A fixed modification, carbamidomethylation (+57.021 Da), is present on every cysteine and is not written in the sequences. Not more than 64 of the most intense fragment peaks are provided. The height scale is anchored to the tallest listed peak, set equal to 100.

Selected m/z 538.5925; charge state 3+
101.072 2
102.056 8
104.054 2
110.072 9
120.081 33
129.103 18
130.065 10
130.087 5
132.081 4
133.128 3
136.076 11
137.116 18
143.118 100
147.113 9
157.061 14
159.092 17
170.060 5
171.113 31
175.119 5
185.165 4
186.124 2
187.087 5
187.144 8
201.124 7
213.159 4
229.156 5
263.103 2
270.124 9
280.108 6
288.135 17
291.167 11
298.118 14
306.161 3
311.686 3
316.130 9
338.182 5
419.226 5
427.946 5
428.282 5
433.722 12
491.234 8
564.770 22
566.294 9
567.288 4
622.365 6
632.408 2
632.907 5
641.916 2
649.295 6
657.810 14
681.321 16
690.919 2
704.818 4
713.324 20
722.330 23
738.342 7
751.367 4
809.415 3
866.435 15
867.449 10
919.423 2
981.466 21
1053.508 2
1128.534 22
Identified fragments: 147.113: y1; 291.167: y3; 419.226: y4; 566.294: y5; 681.321: y6; 809.415: y7; 866.435: y8; 433.722: y8^2; 981.466: y9; 491.234: y9^2; 1128.534: y10; 564.770: y10^2; 657.810: y11^2; 722.330: y12^2; 171.113: b2; 129.103: y1-18; 130.087: y1-17; 649.295: y11-17^2; 713.324: y12-18^2; 143.118: a2; 186.124: internal GK; 263.103: internal FD; 288.135: internal EW-28; 298.118: internal EW-18; 316.130: internal EW; 101.072: imm. Q; 102.056: imm. E; 120.081: imm. F; 159.092: imm. W
Putative peptide: AVEWFDGKDFQGSK
Assignment confidence: 99%
Alternatives: nothing close
Chemical formula: C74H104N18O23 | Monoisotopic mass: 1612.7522 Da | Neutral mass: 1612.756 Da | Residues whose order the peaks leave open: A1-V2, G12-S13

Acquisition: The specimen is from Homo sapiens. Sample conditions: extract: whole proteome; method: triplex SILAC (light/medium/heavy), basic reversed-phase fractionation, Q Exactive; silac mix: light DMSO, medium lenalidomide 1 uM, heavy lenalidomide 10 uM; fraction: 06. Method used for fragmentation: HCD.